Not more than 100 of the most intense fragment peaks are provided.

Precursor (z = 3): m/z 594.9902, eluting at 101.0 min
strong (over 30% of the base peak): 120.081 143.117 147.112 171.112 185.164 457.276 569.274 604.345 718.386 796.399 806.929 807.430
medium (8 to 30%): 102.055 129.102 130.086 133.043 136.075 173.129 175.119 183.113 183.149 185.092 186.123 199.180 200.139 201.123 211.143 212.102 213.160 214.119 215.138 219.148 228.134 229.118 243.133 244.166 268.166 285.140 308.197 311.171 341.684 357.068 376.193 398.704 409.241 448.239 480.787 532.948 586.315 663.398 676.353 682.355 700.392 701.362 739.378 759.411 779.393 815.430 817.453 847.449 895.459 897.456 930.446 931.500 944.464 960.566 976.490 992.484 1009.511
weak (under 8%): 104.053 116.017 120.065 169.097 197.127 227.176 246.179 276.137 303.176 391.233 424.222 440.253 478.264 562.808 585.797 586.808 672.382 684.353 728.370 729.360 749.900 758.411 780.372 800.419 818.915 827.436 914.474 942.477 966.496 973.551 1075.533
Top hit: GLPPLTC[+57.0215]LNVNFPNVK
Reliability: confident, 99%
Molecular formula: C81H131N21O22S
Calculated mass: 1781.9498 Da
Backbone bonds with an ion: 10 of 15
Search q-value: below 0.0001
From protein: 5'-nucleotidase SurE (surE, A0A3E4KSM7)
Residues: 160-175
Precursor neutral mass: 1781.949 Da
Assigned peaks: 147.112: y1, 246.179: y2, 457.276: y4, 604.345: y5, 718.386: y6, 817.453: y7, 931.500: y8, 758.411: y13^2, 806.929: y14^2, 171.112: b2, 268.166: b3, 739.378: b7, 966.496: b9, 129.102: y1-H2O, 130.086: y1-NH3, 440.253: y4-NH3, 701.362: y6-NH3, 800.419: y7-NH3, 914.474: y8-NH3, 143.117: a2, 308.197: internal LPP, 311.171: internal PNV, 409.241: internal PPLT, 569.274: internal PPLTC[+57.0215], 682.355: internal PPLTC[+57.0215]L, 120.081: immonium F, 133.043: immonium C(cam), 807.430: y14^2 M+1

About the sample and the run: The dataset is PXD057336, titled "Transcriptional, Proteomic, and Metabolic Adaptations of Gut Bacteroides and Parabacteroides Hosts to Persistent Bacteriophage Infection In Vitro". Proteins were cut into peptides with trypsin. Fragmentation by HCD; spectra measured on Orbitrap Exploris 480.